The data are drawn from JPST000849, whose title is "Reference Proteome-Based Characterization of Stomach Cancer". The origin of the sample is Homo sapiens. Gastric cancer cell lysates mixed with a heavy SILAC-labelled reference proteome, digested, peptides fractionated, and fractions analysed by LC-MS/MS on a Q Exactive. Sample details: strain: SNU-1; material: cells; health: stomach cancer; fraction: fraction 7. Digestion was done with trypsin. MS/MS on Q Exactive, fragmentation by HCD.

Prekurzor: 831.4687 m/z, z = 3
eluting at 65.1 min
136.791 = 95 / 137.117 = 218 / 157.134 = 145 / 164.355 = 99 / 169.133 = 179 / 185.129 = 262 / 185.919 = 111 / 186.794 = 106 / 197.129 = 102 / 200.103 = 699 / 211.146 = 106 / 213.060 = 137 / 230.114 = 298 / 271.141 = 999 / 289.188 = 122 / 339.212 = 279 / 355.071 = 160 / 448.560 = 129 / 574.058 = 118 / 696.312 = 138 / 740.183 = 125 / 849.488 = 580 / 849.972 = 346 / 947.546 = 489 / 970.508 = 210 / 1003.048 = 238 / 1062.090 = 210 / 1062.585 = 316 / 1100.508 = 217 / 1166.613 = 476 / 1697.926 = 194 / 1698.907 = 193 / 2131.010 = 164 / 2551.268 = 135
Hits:
#1 AQAVTQPVPLANK[+8.0142]PVPAQSTFPSK[+8.0142]	fairly high, 90%
Elemental formula: C100[13C]12H182N26[15N]4O33
Intensity explained: 69%
Cleavages seen: 8 of 23
From protein: YLP motif-containing protein 1 (YLPM1, P49750)
Precursor neutral mass: 2491.384 Da
Residues whose order the peaks leave open: A1-Q2, T5-Q6, P7-V8, P9-K13, P14-V15, P16-F21, P22-K24
Peak labels: 137.117 (y1-H2O); 157.134 (internal-LA-CO); 169.133 (internal-PV-CO); 185.129 (internal-LA); 197.129 (internal-PV); 200.103 (b2); 211.146 (internal-PL); 230.114 (internal-TQ); 271.141 (b3); 339.212 (y3); 849.488 (y16++); 947.546 (y18++); 970.508 (y9); 1003.048 (y19-NH3++); 1062.090 (y20++); 1062.585 (y20++ isotope); 1166.613 (y11)